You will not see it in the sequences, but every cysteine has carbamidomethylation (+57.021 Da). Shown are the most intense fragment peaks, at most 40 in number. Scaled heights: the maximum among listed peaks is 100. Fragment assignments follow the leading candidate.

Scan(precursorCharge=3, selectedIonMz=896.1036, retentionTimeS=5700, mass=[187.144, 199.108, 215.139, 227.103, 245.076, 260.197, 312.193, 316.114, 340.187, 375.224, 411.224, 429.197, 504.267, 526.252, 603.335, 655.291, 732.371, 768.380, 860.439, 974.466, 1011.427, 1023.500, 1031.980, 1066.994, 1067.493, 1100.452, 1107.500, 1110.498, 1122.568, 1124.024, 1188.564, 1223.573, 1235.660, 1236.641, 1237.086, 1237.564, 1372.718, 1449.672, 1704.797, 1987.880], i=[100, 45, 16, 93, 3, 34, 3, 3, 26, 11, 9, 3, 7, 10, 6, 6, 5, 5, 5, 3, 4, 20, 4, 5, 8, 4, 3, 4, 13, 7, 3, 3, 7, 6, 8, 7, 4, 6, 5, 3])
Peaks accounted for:
260.197 y(2)
375.224 y(3)
504.267 y(4)
603.335 y(5)
732.371 y(6)
860.439 y(7)
1023.500 y(8)
1122.568 y(9)
1235.660 y(10)
1372.718 y(11)
1704.797 y(14)
1066.994 y(18)^2
215.139 b(2)
312.193 b(3)
187.144 a(2)
199.108 int PE-CO
227.103 int PE
245.076 int DE
316.114 int ADE
340.187 int IPE
411.224 int PEIA
429.197 int EIAD
526.252 int PEIAD
655.291 int PEIADE
1067.493 y(18)^2 M+1
Proposed peptide: TIPEIADELGCDHLVYQEVEDLK (0.99)
Formula: C117H184N28O42S | Calculated monoisotopic mass: 2685.2844 Da | Precursor mass error: +1.7 ppm | Share of listed intensity explained: 87% | Neutral mass: 2685.289 Da | Stretches of unproven order: T1-I2, E4-I5, A6-L9, G10-D12, L22-K23

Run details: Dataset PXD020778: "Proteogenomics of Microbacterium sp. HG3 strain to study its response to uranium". Sample source (organism): Microbacterium sp. Recorded for this sample: strain: HG3. Proteolytic enzyme: trypsin. The experiment used Q Exactive HF as its mass spectrometer.